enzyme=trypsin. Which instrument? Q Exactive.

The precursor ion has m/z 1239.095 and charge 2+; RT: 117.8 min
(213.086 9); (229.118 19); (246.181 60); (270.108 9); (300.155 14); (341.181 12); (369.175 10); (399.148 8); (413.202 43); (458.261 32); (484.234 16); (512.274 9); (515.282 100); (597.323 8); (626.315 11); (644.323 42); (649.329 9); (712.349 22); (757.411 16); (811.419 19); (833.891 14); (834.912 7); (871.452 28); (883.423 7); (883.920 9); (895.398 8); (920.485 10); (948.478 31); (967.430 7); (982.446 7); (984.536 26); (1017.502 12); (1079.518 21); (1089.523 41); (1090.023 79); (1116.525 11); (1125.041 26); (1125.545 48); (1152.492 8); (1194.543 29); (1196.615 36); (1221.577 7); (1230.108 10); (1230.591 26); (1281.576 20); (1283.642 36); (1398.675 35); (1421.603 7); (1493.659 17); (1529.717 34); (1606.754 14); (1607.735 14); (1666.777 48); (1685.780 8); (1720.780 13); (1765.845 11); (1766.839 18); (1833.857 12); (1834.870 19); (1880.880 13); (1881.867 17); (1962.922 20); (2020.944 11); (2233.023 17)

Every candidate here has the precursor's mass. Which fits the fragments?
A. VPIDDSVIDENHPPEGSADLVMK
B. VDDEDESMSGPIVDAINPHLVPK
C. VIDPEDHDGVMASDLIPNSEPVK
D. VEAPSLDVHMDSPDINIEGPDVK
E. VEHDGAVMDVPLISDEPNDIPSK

D. For the b and y ions, the match counts are 0 for A, 0 for B, 2 for C, 33 for D and 2 for E.

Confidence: high
Ion assignments: 213.09 [int PD], 229.12 [b2], 246.18 [y2], 270.11 [int GPD], 300.16 [b3], 369.18 [int GPDV], 399.15 [int EGPD], 413.20 [int PSLD], 458.26 [y4], 484.23 [b5], 512.27 [int PSLDV], 515.28 [y5], 597.32 [b6], 626.32 [y6-H2O], 644.32 [y6], 649.33 [int PSLDVH], 712.35 [b7], 757.41 [y7], 811.42 [b8], 833.89 [y15^2], 871.45 [y8], 883.42 [y16^2], 883.92 [y16^2 iso1], 920.49 [a9], 948.48 [b9], 984.54 [y9], 1079.52 [b10], 1089.52 [y20^2], 1090.02 [y20^2 iso1], 1125.04 [y21^2], 1125.55 [y21^2 iso1], 1194.54 [b11], 1196.62 [y11], 1230.59 [precursor-NH3^2], 1281.58 [b12], 1283.64 [y12], 1398.68 [y13], 1493.66 [b14], 1529.72 [y14], 1606.75 [b15], 1666.78 [y15], 1720.78 [b16], 1765.85 [y16], 1766.84 [y16 iso1], 1833.86 [b17], 1834.87 [b17 iso1], 1880.88 [y17], 1962.92 [b18]